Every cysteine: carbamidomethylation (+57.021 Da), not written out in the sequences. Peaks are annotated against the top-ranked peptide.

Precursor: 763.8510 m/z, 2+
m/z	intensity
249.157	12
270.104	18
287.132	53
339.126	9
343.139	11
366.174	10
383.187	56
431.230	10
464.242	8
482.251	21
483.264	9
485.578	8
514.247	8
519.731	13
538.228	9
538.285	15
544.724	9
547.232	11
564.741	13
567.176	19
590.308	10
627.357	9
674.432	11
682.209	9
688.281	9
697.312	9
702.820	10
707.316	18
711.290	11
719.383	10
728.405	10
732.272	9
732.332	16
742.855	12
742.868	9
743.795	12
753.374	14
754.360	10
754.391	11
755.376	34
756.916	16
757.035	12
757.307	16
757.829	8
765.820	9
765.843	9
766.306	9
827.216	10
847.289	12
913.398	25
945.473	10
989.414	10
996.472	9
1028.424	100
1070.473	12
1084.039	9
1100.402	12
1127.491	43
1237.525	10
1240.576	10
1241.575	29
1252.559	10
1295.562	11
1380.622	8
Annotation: y5 at 590.308 | y6 at 753.374 | y7 at 913.398 | y8 at 1028.424 | y9 at 1127.491 | y10 at 1240.576 | b2 at 287.132 | b2-NH3 at 270.104 | b3-NH3 at 383.187 | b4-NH3 at 482.251 | b6-NH3 at 757.307
Best match: DK[Carbamyl]LVDCYQDISK
P(correct): 0.80
Close rivals: [Carbamyl]-DKLVDCYQDISK 0.05
Too few site-determining ions to place the modification firmly.
Neutral mass: 1525.687 Da

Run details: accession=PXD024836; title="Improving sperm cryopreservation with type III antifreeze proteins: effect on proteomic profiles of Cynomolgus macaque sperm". Protease used: trypsin. The spectra were recorded on timsTOF Pro.